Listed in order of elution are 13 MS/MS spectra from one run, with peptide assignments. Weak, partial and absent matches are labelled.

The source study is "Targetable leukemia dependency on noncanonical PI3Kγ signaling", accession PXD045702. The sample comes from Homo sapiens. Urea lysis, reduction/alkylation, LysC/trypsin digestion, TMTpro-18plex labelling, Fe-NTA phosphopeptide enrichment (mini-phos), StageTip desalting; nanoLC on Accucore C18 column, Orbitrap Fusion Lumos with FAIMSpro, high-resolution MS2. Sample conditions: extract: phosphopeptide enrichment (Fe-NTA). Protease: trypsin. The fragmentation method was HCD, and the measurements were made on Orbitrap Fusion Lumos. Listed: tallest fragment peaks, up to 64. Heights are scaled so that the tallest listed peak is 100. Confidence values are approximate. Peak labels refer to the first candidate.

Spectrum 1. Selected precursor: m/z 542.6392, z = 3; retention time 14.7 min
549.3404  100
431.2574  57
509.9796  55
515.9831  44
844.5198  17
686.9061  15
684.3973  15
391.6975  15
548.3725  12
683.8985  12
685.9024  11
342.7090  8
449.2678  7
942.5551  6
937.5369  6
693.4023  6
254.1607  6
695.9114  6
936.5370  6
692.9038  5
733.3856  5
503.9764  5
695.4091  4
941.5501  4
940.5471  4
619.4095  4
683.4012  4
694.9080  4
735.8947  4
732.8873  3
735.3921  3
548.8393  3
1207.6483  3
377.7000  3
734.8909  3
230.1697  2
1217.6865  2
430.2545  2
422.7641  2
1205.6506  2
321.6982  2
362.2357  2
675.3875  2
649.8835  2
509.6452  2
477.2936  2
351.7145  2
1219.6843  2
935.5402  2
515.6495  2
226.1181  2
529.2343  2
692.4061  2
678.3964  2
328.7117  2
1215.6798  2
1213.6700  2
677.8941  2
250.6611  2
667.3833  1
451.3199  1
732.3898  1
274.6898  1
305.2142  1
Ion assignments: internal-PQ = 226.1181 | internal-PR = 254.1607 | y2 2+ = 274.6898 | cleaved tag = 305.2142 | b4-H3PO4 2+ = 342.7090 | b1 = 362.2357 | b4 2+ = 391.6975 | y5 2+ = 422.7641 | b2-H3PO4 = 431.2574 | y1 = 451.3199 | precursor-H3PO4 3+ = 509.9796 | b2 = 529.2343 | y2 = 548.3725 | y7 2+ = 549.3404 | y3 = 619.4095 | y5 = 844.5198
Peptide call: [TMTpro]-GS[Phospho]PRPQAPK[TMTpro] - 0.99
Modified residues: a TMTpro tag on the N-terminus, phosphorylation on S2 and a TMTpro tag on K9
Calculated monoisotopic mass: 1624.8947 Da
Bonds covered: 6 of 8
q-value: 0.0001
Protein match: Nucleolar and coiled-body phosphoprotein 1 (NOLC1, Q14978)
Measured neutral mass: 1624.896 Da

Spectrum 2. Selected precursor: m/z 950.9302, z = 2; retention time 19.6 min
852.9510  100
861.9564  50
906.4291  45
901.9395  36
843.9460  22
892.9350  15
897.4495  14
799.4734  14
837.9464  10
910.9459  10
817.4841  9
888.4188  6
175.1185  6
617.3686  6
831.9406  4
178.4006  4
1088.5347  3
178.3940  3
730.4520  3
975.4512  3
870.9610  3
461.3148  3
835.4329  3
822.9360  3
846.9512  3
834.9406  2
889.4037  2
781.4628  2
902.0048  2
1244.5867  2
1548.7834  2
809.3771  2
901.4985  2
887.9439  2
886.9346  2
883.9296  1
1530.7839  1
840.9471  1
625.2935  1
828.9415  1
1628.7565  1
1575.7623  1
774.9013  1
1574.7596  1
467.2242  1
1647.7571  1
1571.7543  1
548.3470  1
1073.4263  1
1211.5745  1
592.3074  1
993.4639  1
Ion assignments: y1 = 175.1185 | b1 = 461.3148 | y3 = 467.2242 | b2 = 548.3470 | b3-H3PO4 = 617.3686 | y5 = 625.2935 | b4-H3PO4 = 730.4520 | y7 = 809.3771 | y8-H2O = 888.4188 | y8-NH3 = 889.4037 | b5-H3PO4 = 897.4495 | precursor-H3PO4 2+ = 901.9395 | y8 = 906.4291 | y9-H3PO4 = 975.4512 | y9 = 1073.4263 | y10-H3PO4 = 1088.5347 | b12-H3PO4 = 1628.7565
Peptide call: [TMTpro]-RSS[Phospho]LS[Phospho]PPSSAYER - 0.95
Modified residues: a TMTpro tag on the N-terminus, phosphorylation on S3 and phosphorylation on S5
Calculated monoisotopic mass: 1899.8454 Da
Bonds covered: 8 of 12
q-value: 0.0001
Protein match: Histone-lysine N-methyltransferase SETD2 (SETD2, Q9BYW2)
Measured neutral mass: 1899.846 Da

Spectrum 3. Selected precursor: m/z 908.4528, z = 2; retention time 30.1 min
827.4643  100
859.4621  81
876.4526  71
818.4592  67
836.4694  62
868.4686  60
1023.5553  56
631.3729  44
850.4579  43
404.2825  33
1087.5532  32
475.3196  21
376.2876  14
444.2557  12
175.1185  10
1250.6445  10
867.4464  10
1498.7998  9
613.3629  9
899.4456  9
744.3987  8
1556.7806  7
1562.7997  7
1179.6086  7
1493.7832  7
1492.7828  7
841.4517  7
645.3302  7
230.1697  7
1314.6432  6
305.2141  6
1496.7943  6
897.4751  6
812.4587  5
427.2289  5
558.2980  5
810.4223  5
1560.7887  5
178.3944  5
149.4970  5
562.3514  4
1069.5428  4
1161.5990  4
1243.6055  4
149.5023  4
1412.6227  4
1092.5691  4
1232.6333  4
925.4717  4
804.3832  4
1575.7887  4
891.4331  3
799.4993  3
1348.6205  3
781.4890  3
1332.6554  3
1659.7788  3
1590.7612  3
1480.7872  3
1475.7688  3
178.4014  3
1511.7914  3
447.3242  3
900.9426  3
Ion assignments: y1 = 175.1185 | cleaved tag = 305.2141 | a1 = 376.2876 | b1 = 404.2825 | y4-NH3 = 427.2289 | y4 = 444.2557 | a2 = 447.3242 | b2 = 475.3196 | y5 = 558.2980 | b3 = 562.3514 | b4-H3PO4 = 631.3729 | y6 = 645.3302 | y7 = 744.3987 | precursor-H3PO4 2+ = 859.4621 | precursor-CH4SO 2+ = 876.4526 | y8 = 891.4331 | a6 = 897.4751 | precursor-H2O 2+ = 899.4456 | b6 = 925.4717 | y10-CH4SO = 1023.5553 | y10-H2O = 1069.5428 | y10 = 1087.5532 | y12-H3PO4 = 1243.6055 | y13-H3PO4 = 1314.6432 | y13-CH4SO = 1348.6205 | y13 = 1412.6227
Peptide call: [TMTpro]-VASS[Phospho]PVM[Oxidation]VSNPATR - 0.99
Modified residues: a TMTpro tag on the N-terminus, phosphorylation on S4 and oxidation on M7
Calculated monoisotopic mass: 1814.8922 Da
Bonds covered: 10 of 13
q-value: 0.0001
Protein match: Host cell factor 1 (HCFC1, P51610)
Measured neutral mass: 1814.891 Da

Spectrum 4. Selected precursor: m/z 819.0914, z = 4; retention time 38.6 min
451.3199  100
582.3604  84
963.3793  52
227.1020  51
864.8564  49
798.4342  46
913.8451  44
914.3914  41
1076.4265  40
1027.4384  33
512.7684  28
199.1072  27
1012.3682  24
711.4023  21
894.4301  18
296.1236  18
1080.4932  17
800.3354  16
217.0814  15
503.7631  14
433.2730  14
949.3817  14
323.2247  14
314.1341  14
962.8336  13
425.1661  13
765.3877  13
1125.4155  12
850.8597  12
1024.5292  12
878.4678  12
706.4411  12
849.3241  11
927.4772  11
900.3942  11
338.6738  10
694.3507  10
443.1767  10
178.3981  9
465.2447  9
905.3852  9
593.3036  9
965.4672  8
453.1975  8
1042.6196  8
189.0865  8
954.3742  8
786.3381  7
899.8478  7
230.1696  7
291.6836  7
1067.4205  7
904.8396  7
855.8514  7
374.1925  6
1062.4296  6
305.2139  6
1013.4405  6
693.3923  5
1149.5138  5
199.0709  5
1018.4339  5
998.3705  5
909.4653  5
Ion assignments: internal-ES-CO = 189.0865 | internal-ES-H2O = 199.0709 | internal-PE-CO = 199.1072 | internal-ES = 217.0814 | internal-PE = 227.1020 | y2 2+ = 291.6836 | internal-PES-H2O = 296.1236 | cleaved tag = 305.2139 | internal-PES = 314.1341 | internal-EPES = 443.1767 | y1 = 451.3199 | internal-PEPE = 453.1975 | b1 = 465.2447 | y6-H2O 2+ = 503.7631 | y6 2+ = 512.7684 | y2 = 582.3604 | b2 = 593.3036 | y3-H2O = 693.3923 | b3 = 694.3507 | y3 = 711.4023 | b4 = 765.3877 | y4 = 798.4342 | b12-H3PO4 2+ = 849.3241 | b5 = 894.4301 | y5-H2O = 909.4653 | b13-H3PO4 2+ = 913.8451 | y5 = 927.4772 | b13 2+ = 962.8336 | b14-H3PO4 2+ = 963.3793 | b6 = 965.4672 | b14 2+ = 1012.3682 | y6 = 1024.5292 | b16-H3PO4 2+ = 1076.4265 | b7 = 1080.4932 | b16 2+ = 1125.4155 | b8-H3PO4 = 1149.5138
Peptide call: [TMTpro]-C[Carbamidomethyl]QTAEADS[Phospho]ES[Phospho]DHEVPEPESEMK[TMTpro] - 0.99
Modified residues: a TMTpro tag on the N-terminus, carbamidomethylation on C1, phosphorylation on S8, phosphorylation on S10 and a TMTpro tag on K22
Calculated monoisotopic mass: 3272.3425 Da
Bonds covered: 15 of 21
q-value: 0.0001
Protein match: Condensin complex subunit 3 (NCAPG, Q9BPX3)
Measured neutral mass: 3272.336 Da

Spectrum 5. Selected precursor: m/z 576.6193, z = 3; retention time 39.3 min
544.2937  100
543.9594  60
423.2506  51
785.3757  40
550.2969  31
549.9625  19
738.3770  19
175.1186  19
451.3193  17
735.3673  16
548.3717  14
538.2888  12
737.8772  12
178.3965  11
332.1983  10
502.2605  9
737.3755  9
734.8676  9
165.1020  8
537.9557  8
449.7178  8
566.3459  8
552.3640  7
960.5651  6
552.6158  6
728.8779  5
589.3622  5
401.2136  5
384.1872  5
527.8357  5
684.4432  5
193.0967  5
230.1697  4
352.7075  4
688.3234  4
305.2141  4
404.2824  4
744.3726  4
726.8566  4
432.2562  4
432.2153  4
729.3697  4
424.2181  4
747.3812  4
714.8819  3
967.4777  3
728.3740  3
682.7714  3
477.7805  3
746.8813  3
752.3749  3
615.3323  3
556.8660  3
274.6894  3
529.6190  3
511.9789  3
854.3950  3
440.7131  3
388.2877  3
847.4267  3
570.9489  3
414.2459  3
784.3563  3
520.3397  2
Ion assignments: y2 2+ = 274.6894 | cleaved tag = 305.2141 | y3 2+ = 332.1983 | y1 = 451.3193 | precursor-H3PO4 3+ = 543.9594 | precursor-H3PO4 3+ 13C = 544.2937 | y2 = 548.3717 | precursor-NH3 3+ = 570.9489 | b6-H3PO4 = 967.4777
Peptide call: [TMTpro]-QSS[Phospho]QYSDPK[TMTpro] - 0.20; else [TMTpro]-QSSQYS[Phospho]DPK[TMTpro] - 0.20; else [TMTpro]-QS[Phospho]SQYSDPK[TMTpro] - 0.20; else something else - 0.40
The peaks do not settle the modification site.
Measured neutral mass: 1726.836 Da

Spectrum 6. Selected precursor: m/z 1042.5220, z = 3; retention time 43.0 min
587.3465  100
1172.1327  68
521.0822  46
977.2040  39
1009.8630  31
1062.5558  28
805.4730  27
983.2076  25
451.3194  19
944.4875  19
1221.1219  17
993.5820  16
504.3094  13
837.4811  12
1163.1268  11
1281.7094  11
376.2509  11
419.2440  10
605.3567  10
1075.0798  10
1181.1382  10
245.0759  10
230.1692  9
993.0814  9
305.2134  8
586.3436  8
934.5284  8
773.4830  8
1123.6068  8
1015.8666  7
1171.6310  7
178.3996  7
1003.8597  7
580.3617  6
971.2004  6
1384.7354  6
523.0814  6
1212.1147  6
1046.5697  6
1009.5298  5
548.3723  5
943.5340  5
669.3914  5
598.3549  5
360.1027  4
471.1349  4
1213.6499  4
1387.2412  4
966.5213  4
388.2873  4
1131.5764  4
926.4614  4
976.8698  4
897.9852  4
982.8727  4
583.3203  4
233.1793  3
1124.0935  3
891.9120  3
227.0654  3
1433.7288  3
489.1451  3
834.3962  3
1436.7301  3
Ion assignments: cleaved tag = 305.2134 | b1 = 376.2509 | y1 = 451.3194 | b2 = 504.3094 | y2 = 580.3617 | b3-H3PO4 = 587.3465 | y4 = 805.4730 | y11-H3PO4 2+ = 897.9852 | precursor-H3PO4 3+ = 1009.8630 | y14-H3PO4 2+ = 1046.5697 | y6 = 1062.5558 | y15-H3PO4 2+ = 1075.0798 | y16-H3PO4 2+ = 1123.6068 | y7-H3PO4 = 1131.5764 | y17-H3PO4 2+ = 1172.1327 | y17-H2O 2+ = 1212.1147 | y17 2+ = 1221.1219
Peptide call: [TMTpro]-AQT[Phospho]PPGPSLSGSK[TMTpro]S[Phospho]PC[Carbamidomethyl]PQEK[TMTpro] - 0.85; else [TMTpro]-AQT[Phospho]PPGPSLSGS[Phospho]K[TMTpro]SPC[Carbamidomethyl]PQEK[TMTpro] - 0.05
The peaks do not settle the modification site.
Modified residues: a TMTpro tag on the N-terminus, phosphorylation on T3, a TMTpro tag on K13, phosphorylation on S14, carbamidomethylation on C16 and a TMTpro tag on K20
Calculated monoisotopic mass: 3124.5487 Da
Bonds covered: 7 of 19
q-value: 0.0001
Protein match: Serine/arginine repetitive matrix protein 2 (SRRM2, Q9UQ35)
Measured neutral mass: 3124.544 Da

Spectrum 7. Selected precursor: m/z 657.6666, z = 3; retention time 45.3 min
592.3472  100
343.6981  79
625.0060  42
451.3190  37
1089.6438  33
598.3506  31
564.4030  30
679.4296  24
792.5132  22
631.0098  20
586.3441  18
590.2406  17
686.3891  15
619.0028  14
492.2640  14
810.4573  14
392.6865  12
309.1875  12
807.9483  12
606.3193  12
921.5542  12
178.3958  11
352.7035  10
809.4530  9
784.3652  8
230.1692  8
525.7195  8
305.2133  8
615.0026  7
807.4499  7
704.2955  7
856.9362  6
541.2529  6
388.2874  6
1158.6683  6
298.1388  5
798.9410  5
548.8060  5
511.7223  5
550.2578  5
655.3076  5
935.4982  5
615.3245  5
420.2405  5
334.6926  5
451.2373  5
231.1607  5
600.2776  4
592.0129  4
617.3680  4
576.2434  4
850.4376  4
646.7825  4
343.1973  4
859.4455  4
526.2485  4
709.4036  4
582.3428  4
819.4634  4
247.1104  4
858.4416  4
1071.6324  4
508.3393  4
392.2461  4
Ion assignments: b1 2+ = 231.1607 | internal-PAE = 298.1388 | cleaved tag = 305.2133 | b3-H3PO4 2+ = 309.1875 | b4-H3PO4 2+ = 392.6865 | y1 = 451.3190 | b6 2+ = 525.7195 | internal-PAELD = 526.2485 | b7-H3PO4 2+ = 541.2529 | y2 = 564.4030 | b7 2+ = 590.2406 | b3-H3PO4 = 617.3680 | precursor-H3PO4 3+ = 625.0060 | b8 2+ = 646.7825 | b9-H3PO4 2+ = 655.3076 | y3 = 679.4296 | b9 2+ = 704.2955 | b4-H3PO4 = 784.3652 | y4 = 792.5132 | y5 = 921.5542 | y7-H2O = 1071.6324 | y7 = 1089.6438 | y8-H3PO4 = 1158.6683
Peptide call: [TMTpro]-RSS[Phospho]S[Phospho]PAELDLK[TMTpro] - 0.75; else [TMTpro]-RS[Phospho]SS[Phospho]PAELDLK[TMTpro] - 0.25
The peaks do not settle the modification site.
Protein match: Ral GTPase-activating protein subunit alpha-2 (RALGAPA2, Q2PPJ7)
Measured neutral mass: 1969.978 Da

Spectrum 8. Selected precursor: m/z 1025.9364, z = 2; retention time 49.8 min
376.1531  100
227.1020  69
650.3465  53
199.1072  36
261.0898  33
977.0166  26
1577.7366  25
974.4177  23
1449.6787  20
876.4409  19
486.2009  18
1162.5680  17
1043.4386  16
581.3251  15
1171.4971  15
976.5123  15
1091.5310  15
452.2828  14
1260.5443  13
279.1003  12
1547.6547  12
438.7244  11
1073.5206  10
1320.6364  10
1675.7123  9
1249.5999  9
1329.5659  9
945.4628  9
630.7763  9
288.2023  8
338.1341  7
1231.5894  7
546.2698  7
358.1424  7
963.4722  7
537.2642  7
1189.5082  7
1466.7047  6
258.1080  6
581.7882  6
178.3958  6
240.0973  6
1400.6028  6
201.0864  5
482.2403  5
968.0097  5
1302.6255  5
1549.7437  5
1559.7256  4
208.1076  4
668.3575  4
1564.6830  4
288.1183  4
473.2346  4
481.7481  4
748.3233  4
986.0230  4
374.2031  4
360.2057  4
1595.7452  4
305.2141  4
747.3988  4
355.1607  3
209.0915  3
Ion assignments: internal-PE-CO = 199.1072 | internal-AE = 201.0864 | internal-PE-H2O = 209.0915 | internal-PE = 227.1020 | internal-EQ-H2O = 240.0973 | internal-EQ = 258.1080 | y2-H2O = 261.0898 | y2 = 279.1003 | internal-SAE = 288.1183 | cleaved tag = 305.2141 | internal-EQP = 355.1607 | y3-H2O = 358.1424 | y3 = 376.1531 | b1 = 452.2828 | y4-H2O = 486.2009 | b2 = 581.3251 | b3-H3PO4 = 650.3465 | b4-H3PO4 = 747.3988 | b3 = 748.3233 | b5-H3PO4 = 876.4409 | b6-H3PO4 = 963.4722 | b5 = 974.4177 | b6-H2O = 1043.4386 | b7-H3PO4 = 1091.5310 | b8-H3PO4 = 1162.5680 | b7-H2O = 1171.4971 | b7 = 1189.5082 | b9-H3PO4 = 1249.5999 | b8 = 1260.5443 | b10-H3PO4 = 1320.6364 | b9-H2O = 1329.5659 | b10-H2O = 1400.6028 | b11-H3PO4 = 1449.6787 | b11 = 1547.6547 | b12-H3PO4 = 1577.7366 | b12 = 1675.7123
Peptide call: [TMTpro]-FES[Phospho]PESQASAEQPEM - 0.99
Modified residues: a TMTpro tag on the N-terminus and phosphorylation on S3
Calculated monoisotopic mass: 2049.8563 Da
Bonds covered: 9 of 14
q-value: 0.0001
Protein match: Vacuolar protein sorting-associated protein 26A (VPS26A, O75436)
Measured neutral mass: 2049.858 Da

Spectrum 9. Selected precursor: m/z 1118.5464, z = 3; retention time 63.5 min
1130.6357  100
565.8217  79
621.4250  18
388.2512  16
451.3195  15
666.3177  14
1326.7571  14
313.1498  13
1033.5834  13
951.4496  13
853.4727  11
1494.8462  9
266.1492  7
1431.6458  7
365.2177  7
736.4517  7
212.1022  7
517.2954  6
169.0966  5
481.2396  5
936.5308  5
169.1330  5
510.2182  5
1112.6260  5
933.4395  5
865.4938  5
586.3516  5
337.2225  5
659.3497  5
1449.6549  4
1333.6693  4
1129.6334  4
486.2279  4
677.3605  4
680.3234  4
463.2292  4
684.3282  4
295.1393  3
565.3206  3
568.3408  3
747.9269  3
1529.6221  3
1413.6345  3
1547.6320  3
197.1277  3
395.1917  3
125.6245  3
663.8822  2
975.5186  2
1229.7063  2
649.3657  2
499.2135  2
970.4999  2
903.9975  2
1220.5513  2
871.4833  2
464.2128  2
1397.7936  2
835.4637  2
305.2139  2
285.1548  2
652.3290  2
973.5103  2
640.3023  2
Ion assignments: internal-PA = 169.0966 | internal-PV-CO = 169.1330 | internal-PV = 197.1277 | internal-PN = 212.1022 | internal-PAP = 266.1492 | internal-PNT-H2O = 295.1393 | cleaved tag = 305.2139 | internal-PNT = 313.1498 | internal-PAPV = 365.2177 | internal-PPAE = 395.1917 | y1 = 451.3195 | internal-PNTPA = 481.2396 | b1 = 486.2279 | internal-PGDTQ = 499.2135 | internal-PPAED = 510.2182 | y7 2+ = 517.2954 | y8 2+ = 565.8217 | b3-H3PO4 = 586.3516 | y3 = 621.4250 | y10 2+ = 663.8822 | b3-H2O = 666.3177 | b3 = 684.3282 | y4 = 736.4517 | y12 2+ = 747.9269 | y5 = 865.4938 | y15 2+ = 903.9975 | y6 = 936.5308 | b6-H3PO4 = 951.4496 | y7 = 1033.5834 | y8-H2O = 1112.6260 | y8 = 1130.6357 | b9-H3PO4 = 1220.5513 | y9 = 1229.7063 | y10 = 1326.7571 | y11 = 1397.7936 | b11-H3PO4 = 1449.6549 | y12 = 1494.8462 | b11-H2O = 1529.6221 | b11 = 1547.6320
Peptide call: [TMTpro]-T[Phospho]PTPST[Phospho]PGDTQPNTPAPVPPAEDGIK[TMTpro] - 0.50; else [TMTpro]-T[Phospho]PTPS[Phospho]TPGDTQPNTPAPVPPAEDGIK[TMTpro] - 0.35; else [TMTpro]-T[Phospho]PTPSTPGDT[Phospho]QPNTPAPVPPAEDGIK[TMTpro] - 0.15
The peaks do not settle the modification site.
Protein match: Chromodomain-helicase-DNA-binding protein 4 (CHD4, Q14839)
Measured neutral mass: 3352.617 Da

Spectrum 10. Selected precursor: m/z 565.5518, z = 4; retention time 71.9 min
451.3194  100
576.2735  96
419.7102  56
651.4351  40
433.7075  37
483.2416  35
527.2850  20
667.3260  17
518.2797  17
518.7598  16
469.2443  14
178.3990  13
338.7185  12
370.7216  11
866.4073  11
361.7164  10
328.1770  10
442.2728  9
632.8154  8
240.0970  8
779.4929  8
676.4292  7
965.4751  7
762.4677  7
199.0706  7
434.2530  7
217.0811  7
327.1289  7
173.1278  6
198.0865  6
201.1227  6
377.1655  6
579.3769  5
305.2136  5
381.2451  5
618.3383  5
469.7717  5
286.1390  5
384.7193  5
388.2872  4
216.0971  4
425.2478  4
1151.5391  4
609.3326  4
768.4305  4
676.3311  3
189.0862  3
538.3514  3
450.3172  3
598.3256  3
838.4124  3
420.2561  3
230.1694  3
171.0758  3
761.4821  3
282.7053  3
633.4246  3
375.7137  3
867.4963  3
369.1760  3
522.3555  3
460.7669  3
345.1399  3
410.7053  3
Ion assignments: internal-LS-CO = 173.1278 | internal-SE-CO = 189.0862 | internal-QS-H2O = 198.0865 | internal-SE-H2O = 199.0706 | internal-LS = 201.1227 | internal-QS = 216.0971 | internal-SE = 217.0811 | y2 2+ = 282.7053 | internal-VAD = 286.1390 | cleaved tag = 305.2136 | internal-SEQ-H2O = 327.1289 | b4-H3PO4 2+ = 328.1770 | internal-SEQ = 345.1399 | b4 2+ = 377.1655 | y4-H2O 2+ = 381.2451 | b5-H3PO4 2+ = 384.7193 | b5 2+ = 433.7075 | b6-H3PO4 2+ = 434.2530 | b1 = 442.2728 | y1 = 451.3194 | b7-H3PO4 2+ = 469.7717 | b6 2+ = 483.2416 | b7 2+ = 518.7598 | b8-H3PO4 2+ = 527.2850 | b8 2+ = 576.2735 | b3-H3PO4 = 598.3256 | b9 2+ = 632.8154 | y3-H2O = 633.4246 | y3 = 651.4351 | b10-H2O 2+ = 667.3260 | b10 2+ = 676.3311 | y4-H2O = 761.4821 | y4-NH3 = 762.4677 | b5-H3PO4 = 768.4305 | y4 = 779.4929 | a5 = 838.4124 | b5 = 866.4073 | b6-H3PO4 = 867.4963 | b6 = 965.4751 | b8 = 1151.5391
Peptide call: [TMTpro]-HS[Phospho]SGIVADLSEQSLK[TMTpro] - 0.50; else [TMTpro]-HSS[Phospho]GIVADLSEQSLK[TMTpro] - 0.45
The peaks do not settle the modification site.
Protein match: Protein phosphatase 1 regulatory subunit 7 (PPP1R7, Q15435)
Measured neutral mass: 2258.178 Da

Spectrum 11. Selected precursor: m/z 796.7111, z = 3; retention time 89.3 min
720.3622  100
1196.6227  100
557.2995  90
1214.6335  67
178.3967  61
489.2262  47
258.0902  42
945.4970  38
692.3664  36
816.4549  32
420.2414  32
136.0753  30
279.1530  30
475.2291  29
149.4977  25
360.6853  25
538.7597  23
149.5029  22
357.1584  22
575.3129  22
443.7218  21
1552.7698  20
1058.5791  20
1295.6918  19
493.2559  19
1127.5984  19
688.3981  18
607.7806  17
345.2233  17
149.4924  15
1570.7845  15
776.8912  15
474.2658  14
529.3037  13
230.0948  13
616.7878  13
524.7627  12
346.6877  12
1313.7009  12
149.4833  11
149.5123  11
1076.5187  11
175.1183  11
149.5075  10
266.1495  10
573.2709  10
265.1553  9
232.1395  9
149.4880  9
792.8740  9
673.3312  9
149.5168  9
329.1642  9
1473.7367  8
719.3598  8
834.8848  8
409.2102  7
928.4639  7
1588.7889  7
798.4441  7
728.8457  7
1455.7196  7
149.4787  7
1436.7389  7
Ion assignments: imm Y = 136.0753 | y1 = 175.1183 | internal-PC[Carbamidomethyl]-CO = 230.0948 | y2 = 232.1395 | internal-PC[Carbamidomethyl] = 258.0902 | b2 2+ = 279.1530 | y3 = 345.2233 | internal-PC[Carbamidomethyl]V = 357.1584 | b3 2+ = 360.6853 | b4 2+ = 409.2102 | b1 = 420.2414 | y4 = 474.2658 | b5 2+ = 489.2262 | a2 = 529.3037 | b6 2+ = 538.7597 | b2 = 557.2995 | b7-H2O 2+ = 573.2709 | y5 = 575.3129 | b8-H3PO4 2+ = 616.7878 | b9-H3PO4 2+ = 673.3312 | y6 = 688.3981 | a3 = 692.3664 | b3 = 720.3622 | y7-H2O = 798.4441 | y7 = 816.4549 | y14 2+ = 834.8848 | y8-NH3 = 928.4639 | y8 = 945.4970 | y9 = 1058.5791 | b6 = 1076.5187 | y10-H3PO4 = 1127.5984 | y11-H3PO4 = 1214.6335 | y12-H3PO4 = 1313.7009 | y13-H3PO4 = 1473.7367 | y14-H3PO4 = 1570.7845
Peptide call: [TMTpro]-DHYPC[Carbamidomethyl]VSS[Phospho]LEQLTELGR - 0.60; else [TMTpro]-DHYPC[Carbamidomethyl]VS[Phospho]SLEQLTELGR - 0.35
The peaks do not settle the modification site.
Protein match: Cytoskeleton-associated protein 2 (CKAP2, Q8WWK9)
Measured neutral mass: 2387.111 Da

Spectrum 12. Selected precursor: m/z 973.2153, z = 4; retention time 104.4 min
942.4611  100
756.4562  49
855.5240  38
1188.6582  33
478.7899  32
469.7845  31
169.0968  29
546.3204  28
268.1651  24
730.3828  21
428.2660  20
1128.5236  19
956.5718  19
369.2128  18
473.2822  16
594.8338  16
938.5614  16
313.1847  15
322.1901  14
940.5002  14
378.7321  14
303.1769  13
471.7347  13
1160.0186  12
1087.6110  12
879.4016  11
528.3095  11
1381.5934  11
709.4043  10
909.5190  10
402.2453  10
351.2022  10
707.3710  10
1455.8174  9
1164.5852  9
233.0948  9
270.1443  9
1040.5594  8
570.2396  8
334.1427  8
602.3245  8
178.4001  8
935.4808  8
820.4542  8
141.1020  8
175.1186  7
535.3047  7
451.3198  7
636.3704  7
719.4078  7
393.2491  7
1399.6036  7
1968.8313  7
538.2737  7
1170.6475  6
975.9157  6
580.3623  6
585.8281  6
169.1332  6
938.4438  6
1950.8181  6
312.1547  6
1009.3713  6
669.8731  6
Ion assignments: internal-PA-CO = 141.1020 | internal-PA = 169.0968 | y1 = 175.1186 | internal-TM = 233.0948 | internal-PAV = 268.1651 | internal-TPA = 270.1443 | y2 = 303.1769 | internal-PVD = 312.1547 | internal-TMT = 334.1427 | internal-TPAV = 369.2128 | y3 = 402.2453 | y8 2+ = 471.7347 | y4 = 473.2822 | b3-H2O = 528.3095 | b3 = 546.3204 | internal-PVDEE = 570.2396 | y5 = 602.3245 | y6 = 730.3828 | b5 = 756.4562 | b6 = 855.5240 | b7-H2O = 938.5614 | y8 = 942.4611 | b7 = 956.5718 | b8 = 1087.6110 | y10 = 1128.5236 | b9-H2O = 1170.6475 | b9 = 1188.6582 | y13-H3PO4 = 1399.6036 | b12 = 1455.8174 | y18-H3PO4 = 1968.8313
Peptide call: [TMTpro]-GPSPLVTMTPAVPAVTPVDEES[Phospho]SDGEPDQEAVQR - 0.45; else [TMTpro]-GPSPLVTMTPAVPAVTPVDEESS[Phospho]DGEPDQEAVQR - 0.45; else [TMTpro]-GPSPLVTMTPAVPAVT[Phospho]PVDEESSDGEPDQEAVQR - 0.10
The peaks do not settle the modification site.
Protein match: Isoform 4 of Serine/threonine-protein kinase SIK3 (SIK3, Q9Y2K2-8)
Measured neutral mass: 3888.832 Da

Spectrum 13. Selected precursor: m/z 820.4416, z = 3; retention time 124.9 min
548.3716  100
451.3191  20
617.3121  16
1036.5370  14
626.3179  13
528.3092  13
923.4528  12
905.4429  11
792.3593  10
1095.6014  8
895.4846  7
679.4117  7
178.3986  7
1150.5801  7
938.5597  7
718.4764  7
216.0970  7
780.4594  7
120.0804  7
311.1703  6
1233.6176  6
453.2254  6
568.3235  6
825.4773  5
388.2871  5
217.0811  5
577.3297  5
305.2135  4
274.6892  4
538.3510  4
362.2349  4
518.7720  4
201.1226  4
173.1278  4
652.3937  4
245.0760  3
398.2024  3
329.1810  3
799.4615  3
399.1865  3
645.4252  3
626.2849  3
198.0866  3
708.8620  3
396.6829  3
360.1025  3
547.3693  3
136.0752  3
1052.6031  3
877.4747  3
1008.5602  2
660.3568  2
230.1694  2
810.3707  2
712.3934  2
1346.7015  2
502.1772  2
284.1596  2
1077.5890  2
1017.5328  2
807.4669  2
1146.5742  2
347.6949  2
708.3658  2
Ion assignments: internal-SL-CO = 173.1278 | internal-NT-H2O = 198.0866 | internal-SL = 201.1226 | internal-NT = 216.0970 | internal-DT = 217.0811 | y2 2+ = 274.6892 | cleaved tag = 305.2135 | internal-LNT-H2O = 311.1703 | internal-LNT = 329.1810 | b1 = 362.2349 | y1 = 451.3191 | b3-H3PO4 = 528.3092 | y2 = 548.3716 | b3 = 626.2849 | y3 = 679.4117 | y10 2+ = 712.3934 | y4 = 780.4594 | b5-H2O = 792.3593 | b5 = 810.3707 | y12 2+ = 825.4773 | y5-H2O = 877.4747 | y5 = 895.4846 | b6-H2O = 905.4429 | b6 = 923.4528 | b7-H3PO4 = 938.5597 | y6 = 1008.5602 | b7 = 1036.5370 | b8-H3PO4 = 1052.6031 | y7-H2O = 1077.5890 | y7 = 1095.6014 | b8 = 1150.5801 | b9-H2O = 1233.6176 | b10-H2O = 1346.7015
Peptide call: [TMTpro]-GPS[Phospho]PSLLNTISLDTMPK[TMTpro] - 0.99
Modified residues: a TMTpro tag on the N-terminus, phosphorylation on S3 and a TMTpro tag on K17
Calculated monoisotopic mass: 2458.3040 Da
Bonds covered: 13 of 16
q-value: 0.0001
Protein match: Microtubule-associated serine/threonine-protein kinase 3 (MAST3, O60307)
Measured neutral mass: 2458.303 Da